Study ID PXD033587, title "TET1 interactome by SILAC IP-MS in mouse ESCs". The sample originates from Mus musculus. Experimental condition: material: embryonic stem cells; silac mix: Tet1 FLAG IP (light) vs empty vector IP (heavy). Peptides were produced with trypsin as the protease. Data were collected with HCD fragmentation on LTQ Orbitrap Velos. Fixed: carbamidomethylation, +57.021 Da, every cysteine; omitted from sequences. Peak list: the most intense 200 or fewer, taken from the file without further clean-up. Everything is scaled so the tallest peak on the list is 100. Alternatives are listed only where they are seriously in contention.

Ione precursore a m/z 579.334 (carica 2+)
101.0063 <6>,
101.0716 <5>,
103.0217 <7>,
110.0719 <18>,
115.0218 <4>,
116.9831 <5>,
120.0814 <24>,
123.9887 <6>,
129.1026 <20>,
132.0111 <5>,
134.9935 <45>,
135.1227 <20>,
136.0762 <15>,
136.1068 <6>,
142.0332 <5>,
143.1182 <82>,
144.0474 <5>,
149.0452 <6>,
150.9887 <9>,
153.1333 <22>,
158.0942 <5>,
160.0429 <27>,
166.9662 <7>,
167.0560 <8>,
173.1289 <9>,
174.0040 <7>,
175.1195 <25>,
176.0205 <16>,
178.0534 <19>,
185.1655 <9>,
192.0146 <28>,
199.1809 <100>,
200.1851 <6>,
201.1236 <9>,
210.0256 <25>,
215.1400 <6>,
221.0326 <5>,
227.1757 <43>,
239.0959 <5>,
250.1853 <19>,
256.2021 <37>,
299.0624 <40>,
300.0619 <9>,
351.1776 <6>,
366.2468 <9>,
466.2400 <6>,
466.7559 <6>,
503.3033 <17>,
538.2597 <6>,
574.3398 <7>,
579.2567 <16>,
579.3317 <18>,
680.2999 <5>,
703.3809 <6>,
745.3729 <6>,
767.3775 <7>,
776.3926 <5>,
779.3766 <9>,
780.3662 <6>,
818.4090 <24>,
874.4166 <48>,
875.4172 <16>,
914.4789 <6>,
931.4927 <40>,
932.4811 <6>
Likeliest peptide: IILDEAHNVK[Label:13C(6)] (confidence 99%)
PTMs: a heavy SILAC label on K10 | Bond coverage: 7 of 9 | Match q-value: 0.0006 | Protein's organism: Mus musculus | Observed mass: 1156.653 Da | Order not shown by the fragments: N8-V9
Peak annotations: 110.0719 -> H immonium; 135.1227 -> y1-18; 136.1068 -> y1-17; 153.1333 -> y1; 199.1809 -> a2; 200.1851 -> a2 iso1; 227.1757 -> b2; 351.1776 -> int. HNV; 366.2468 -> y3; 503.3033 -> y4; 574.3398 -> y5; 579.3317 -> precursor^2+; 703.3809 -> y6; 818.4090 -> y7; 931.4927 -> y8